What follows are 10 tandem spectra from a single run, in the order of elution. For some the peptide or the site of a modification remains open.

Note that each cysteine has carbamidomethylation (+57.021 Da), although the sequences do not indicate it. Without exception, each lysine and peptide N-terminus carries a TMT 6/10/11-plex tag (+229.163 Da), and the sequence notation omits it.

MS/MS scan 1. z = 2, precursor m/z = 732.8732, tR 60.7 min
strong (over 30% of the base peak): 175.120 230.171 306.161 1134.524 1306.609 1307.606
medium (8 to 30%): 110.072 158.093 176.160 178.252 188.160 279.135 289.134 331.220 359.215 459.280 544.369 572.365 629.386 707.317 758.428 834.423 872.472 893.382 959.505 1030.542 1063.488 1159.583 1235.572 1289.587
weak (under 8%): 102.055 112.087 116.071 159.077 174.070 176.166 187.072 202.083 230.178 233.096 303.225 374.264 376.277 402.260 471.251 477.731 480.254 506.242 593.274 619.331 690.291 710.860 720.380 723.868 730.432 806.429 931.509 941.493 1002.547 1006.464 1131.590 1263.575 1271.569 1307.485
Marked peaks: imm(E) (102.055); imm(R-NH3) (112.087); y1-NH3+ (158.093); int SA (159.077); y1+ (175.120); int GE (187.072); int NS (202.083); whole tag (230.171); y2-NH3+ (289.134); a1+ (303.225); y2+ (306.161); b1+ (331.220); a2+ (374.264); b2+ (402.260); b3+ (459.280); y4+ (506.242); a4+ (544.369); b4+ (572.365); y5+ (593.274); b5+ (629.386); y6-NH3+ (690.291); y6+ (707.317); prec-H2O++ (723.868); a6+ (730.432); b6+ (758.428); b7+ (872.472); y8+ (893.382); a8+ (931.509); b8-H2O+ (941.493); b8+ (959.505); a9+ (1002.547); y9+ (1006.464); b9+ (1030.542); y10+ (1063.488); a10+ (1131.590); y11+ (1134.524); b10+ (1159.583)
Assignment: TAGLGENSAEMR (confidence 99%)

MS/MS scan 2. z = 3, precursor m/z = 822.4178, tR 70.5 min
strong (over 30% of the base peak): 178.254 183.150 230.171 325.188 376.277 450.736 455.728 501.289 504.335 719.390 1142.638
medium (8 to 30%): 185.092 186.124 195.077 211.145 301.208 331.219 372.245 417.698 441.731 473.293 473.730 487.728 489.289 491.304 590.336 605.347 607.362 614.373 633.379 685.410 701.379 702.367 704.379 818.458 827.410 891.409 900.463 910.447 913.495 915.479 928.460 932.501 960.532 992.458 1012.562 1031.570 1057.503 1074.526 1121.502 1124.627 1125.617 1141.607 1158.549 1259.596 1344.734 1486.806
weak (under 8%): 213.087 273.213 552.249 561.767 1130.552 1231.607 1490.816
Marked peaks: whole tag (230.171); int PIN (325.188); b1+ (331.219); y1+ (376.277); y2-H2O+ (473.293); b3+ (489.289); y2+ (491.304); b4+ (590.336); y3+ (605.347); y4-H2O+ (701.379); y4-NH3+ (702.367); y4+ (719.390); y5+ (818.458); b7-CH4SO+ (827.410); b7+ (891.409); y6-NH3+ (915.479); b8-CH4SO+ (928.460); y6+ (932.501); b8+ (992.458); b9-CH4SO+ (1057.503); b9+ (1121.502); y8-H2O+ (1124.627); y8-NH3+ (1125.617); y8+ (1142.638); b10-CH4SO+ (1158.549); b11-CH4SO+ (1259.596); y10+ (1344.734)
Assignment: TGTTN(-nh3)M(ox)GTETTPINVNNDK (confidence 70%); alternatively another sequence or form (confidence 30%)

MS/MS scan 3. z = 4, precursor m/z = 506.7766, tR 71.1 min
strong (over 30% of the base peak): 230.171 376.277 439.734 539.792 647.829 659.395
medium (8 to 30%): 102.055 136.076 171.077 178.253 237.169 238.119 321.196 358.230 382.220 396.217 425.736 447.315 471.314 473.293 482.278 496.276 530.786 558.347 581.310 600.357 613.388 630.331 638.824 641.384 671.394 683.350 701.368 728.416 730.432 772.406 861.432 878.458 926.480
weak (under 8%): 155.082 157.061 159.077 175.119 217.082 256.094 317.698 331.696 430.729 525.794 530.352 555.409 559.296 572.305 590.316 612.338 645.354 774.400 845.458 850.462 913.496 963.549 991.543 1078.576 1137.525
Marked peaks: imm(E) (102.055); int T(-h2o)A (155.082); int ES (217.082); whole tag (230.171); y4-H2O++ (321.196); b3++ (331.696); y1+ (376.277); b4++ (396.217); b5-H2O++ (430.729); b5++ (439.734); y2+ (447.315); b6++ (496.276); y3+ (530.352); b7-H2O++ (530.786); b7++ (539.792); b8-H2O++ (581.310); b8++ (590.316); b9-H2O++ (638.824); y4-H2O+ (641.384); b3-NH3+ (645.354); b9++ (647.829); y4+ (659.395); b10++ (683.350); y5+ (730.432); b4-NH3+ (774.400); y6+ (845.458); a5+ (850.462); b5-NH3+ (861.432); b5+ (878.458); a6+ (963.549); b6+ (991.543); b7+ (1078.576)
Assignment: RFEESLSTDAET(-h2o)AK (confidence 80%); alternatively RFEESLSTDAE(-h2o)TAK (confidence 10%)

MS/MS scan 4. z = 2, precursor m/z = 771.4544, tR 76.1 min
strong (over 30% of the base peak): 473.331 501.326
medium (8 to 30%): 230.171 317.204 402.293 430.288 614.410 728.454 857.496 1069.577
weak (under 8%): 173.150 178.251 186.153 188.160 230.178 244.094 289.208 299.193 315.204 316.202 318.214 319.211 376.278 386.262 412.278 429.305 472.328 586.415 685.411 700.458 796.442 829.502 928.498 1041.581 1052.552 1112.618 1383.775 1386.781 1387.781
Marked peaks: whole tag (230.171); int NQ(deam) (244.094); a1+ (289.208); b1+ (317.204); y1+ (376.278); a2+ (402.293); b2-H2O+ (412.278); b2+ (430.288); y2+ (473.331); b3+ (501.326); a4+ (586.415); b4+ (614.410); y4+ (685.411); a5+ (700.458); b5+ (728.454); y5-H2O+ (796.442); a6+ (829.502); b6+ (857.496); y6+ (928.498); y7+ (1041.581); b8-NH3+ (1052.552); b8+ (1069.577); y8+ (1112.618)
Assignment: SIAINQ(deam)PDPK (confidence 98%)

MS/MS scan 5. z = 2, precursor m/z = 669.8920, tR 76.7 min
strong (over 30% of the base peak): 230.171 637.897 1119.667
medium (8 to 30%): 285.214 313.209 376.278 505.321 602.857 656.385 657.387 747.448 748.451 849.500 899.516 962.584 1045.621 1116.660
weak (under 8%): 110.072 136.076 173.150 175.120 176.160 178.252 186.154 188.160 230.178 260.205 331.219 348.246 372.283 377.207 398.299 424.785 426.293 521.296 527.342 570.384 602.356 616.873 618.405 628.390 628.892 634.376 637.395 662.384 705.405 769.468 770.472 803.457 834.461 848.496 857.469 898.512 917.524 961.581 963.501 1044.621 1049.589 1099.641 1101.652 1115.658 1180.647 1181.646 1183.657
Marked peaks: whole tag (230.171); b1+ (331.219); y1+ (376.278); y2+ (505.321); b2+ (521.296); b3+ (634.376); b5+ (834.461); b6+ (963.501)
Assignment: TW(kyn)LAEEK (confidence 40%); alternatively another sequence or form (confidence 60%)

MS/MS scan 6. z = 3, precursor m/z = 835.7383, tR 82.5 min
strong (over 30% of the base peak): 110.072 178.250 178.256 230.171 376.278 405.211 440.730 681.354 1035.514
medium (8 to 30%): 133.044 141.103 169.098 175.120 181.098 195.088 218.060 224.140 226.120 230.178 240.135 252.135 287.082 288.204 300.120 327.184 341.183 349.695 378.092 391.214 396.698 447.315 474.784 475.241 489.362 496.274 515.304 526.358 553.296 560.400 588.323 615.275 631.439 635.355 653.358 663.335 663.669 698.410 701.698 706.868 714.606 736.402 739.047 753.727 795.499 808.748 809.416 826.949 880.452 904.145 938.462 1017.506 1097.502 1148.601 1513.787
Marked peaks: imm(H) (110.072); imm(C(cam)) (133.044); y1+ (175.120); whole tag (230.171); y2+ (288.204); int PSD (300.120); b4++ (341.183); int CGC (378.092); b5-NH3++ (396.698); b5++ (405.211); b6++ (440.730); b2+ (496.274); b3+ (553.296); y5+ (635.355); a4+ (653.358); b4+ (681.354); y6+ (736.402); b5+ (809.416); b6+ (880.452); y8+ (938.462); y9-H2O+ (1017.506); y9+ (1035.514); b8+ (1097.502); y10+ (1148.601)
Assignment: EHGQQACGCVIPSDTFAELR at M+1 (confidence 99%)

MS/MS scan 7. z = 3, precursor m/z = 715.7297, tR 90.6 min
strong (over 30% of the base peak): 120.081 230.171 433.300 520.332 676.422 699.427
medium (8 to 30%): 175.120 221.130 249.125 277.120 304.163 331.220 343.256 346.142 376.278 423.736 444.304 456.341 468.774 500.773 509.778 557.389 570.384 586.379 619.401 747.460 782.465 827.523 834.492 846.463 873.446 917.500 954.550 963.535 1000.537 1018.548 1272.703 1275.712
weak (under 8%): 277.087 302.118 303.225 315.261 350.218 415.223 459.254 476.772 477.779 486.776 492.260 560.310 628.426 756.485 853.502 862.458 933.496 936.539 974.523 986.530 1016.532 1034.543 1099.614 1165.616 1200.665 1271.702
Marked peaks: a1+ (315.261); b1+ (343.256); y1+ (376.278); b7-H2O++ (468.774); b7++ (477.779); y7-H2O++ (500.773); y7++ (509.778); b5+ (782.465); b6+ (853.502); b7-H2O+ (936.539); b7+ (954.550); y7-H2O+ (1000.537); y7+ (1018.548)
Assignment: LGRPEATDGEIEEAAK at M+1 (confidence 40%); alternatively another sequence or form (confidence 60%)

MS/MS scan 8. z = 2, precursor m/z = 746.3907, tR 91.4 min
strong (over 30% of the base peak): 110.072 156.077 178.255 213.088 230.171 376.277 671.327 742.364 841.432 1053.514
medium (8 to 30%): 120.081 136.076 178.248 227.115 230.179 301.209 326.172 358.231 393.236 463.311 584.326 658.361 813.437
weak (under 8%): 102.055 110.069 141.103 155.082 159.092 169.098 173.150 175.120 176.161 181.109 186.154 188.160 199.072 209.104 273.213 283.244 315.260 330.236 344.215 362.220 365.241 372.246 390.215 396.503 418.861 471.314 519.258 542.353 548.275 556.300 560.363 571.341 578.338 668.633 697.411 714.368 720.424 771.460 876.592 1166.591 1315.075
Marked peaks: imm(H) (110.072); imm(Y) (136.076); y1+ (156.077); y2-H2O+ (209.104); int PD (213.088); y2+ (227.115); whole tag (230.171); int PDI (326.172); a1+ (365.241); b1+ (393.236); b2+ (556.300); b3+ (671.327); a4+ (714.368); b4+ (742.364); a5+ (813.437); b5+ (841.432); b7+ (1053.514); b8+ (1166.591)
Assignment: YYDAVPDIVAH (confidence 99%)

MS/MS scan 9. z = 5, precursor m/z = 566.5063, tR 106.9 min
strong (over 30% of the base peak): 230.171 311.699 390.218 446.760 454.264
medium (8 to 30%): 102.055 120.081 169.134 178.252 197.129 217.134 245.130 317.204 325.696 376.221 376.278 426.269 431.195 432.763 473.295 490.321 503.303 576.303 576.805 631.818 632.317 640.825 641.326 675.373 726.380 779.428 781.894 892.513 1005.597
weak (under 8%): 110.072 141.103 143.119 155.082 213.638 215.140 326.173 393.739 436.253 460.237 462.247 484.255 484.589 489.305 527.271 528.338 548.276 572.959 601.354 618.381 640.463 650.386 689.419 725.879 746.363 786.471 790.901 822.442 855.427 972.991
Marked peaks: imm(E) (102.055); imm(H) (110.072); imm(F) (120.081); int PV-CO (169.134); int PV (197.129); int PF-CO (217.134); whole tag (230.171); int PF (245.130); b1+ (317.204); b4++ (325.696); int PVE (326.173); y1+ (376.278); b5++ (390.218); y5++ (393.739); a2+ (426.269); int PFEG (431.195); b2-H2O+ (436.253); b6++ (446.760); b2+ (454.264); y2-NH3+ (473.295); y2+ (490.321); b7++ (503.303); y8++ (576.303); y8++ isotope (576.805); y3-NH3+ (601.354); y3+ (618.381); y9-H2O++ (631.818); y9-NH3++ (632.317); y9++ (640.825); y9++ isotope (641.326); b4+ (650.386); y4+ (689.419); y11++ (725.879); b5+ (779.428); y5+ (786.471); y13-NH3++ (855.427); b6+ (892.513); b7+ (1005.597)
Assignment: SHPVELIPFEGIEVEVPAQNK + a calcium ion in place of two protons (+37.947 Da) (site open) (confidence 90%)

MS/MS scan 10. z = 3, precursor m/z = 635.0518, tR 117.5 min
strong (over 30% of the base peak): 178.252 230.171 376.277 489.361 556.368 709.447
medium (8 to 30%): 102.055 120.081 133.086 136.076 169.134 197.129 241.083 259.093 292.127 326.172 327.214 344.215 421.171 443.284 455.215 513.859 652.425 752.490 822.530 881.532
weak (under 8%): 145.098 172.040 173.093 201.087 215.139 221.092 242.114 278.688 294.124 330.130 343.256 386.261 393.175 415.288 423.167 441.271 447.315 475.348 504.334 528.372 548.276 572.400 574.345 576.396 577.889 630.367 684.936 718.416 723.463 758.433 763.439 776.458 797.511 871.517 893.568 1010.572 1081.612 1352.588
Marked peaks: imm(E) (102.055); imm(Y) (136.076); int PV-CO (169.134); int EA-CO (173.093); int PV (197.129); int EA (201.087); int GY (221.092); whole tag (230.171); int EE-H2O (241.083); int EE (259.093); int PVE (326.172); int EEA (330.130); b1+ (344.215); y1+ (376.277); a2+ (415.288); b2+ (443.284); int PVEE (455.215); y2+ (489.361); a3+ (528.372); b3+ (556.368); y3+ (652.425); y4+ (709.447); b5+ (752.490); y5+ (822.530); b6+ (881.532); y6+ (893.568); b7+ (1010.572); b8+ (1081.612)
Assignment: NVIPVEEALGYLK (confidence 99%)

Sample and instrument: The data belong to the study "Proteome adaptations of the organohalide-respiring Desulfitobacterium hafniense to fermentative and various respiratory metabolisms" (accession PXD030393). Sample from Desulfitobacterium hafniense DCB-2. The sample: strain: DCB-2; material: cells; extract: OFF-Gel peptide fraction; fraction: 02. Digestion protease: trypsin. These are HCD spectra acquired on Orbitrap Fusion Lumos.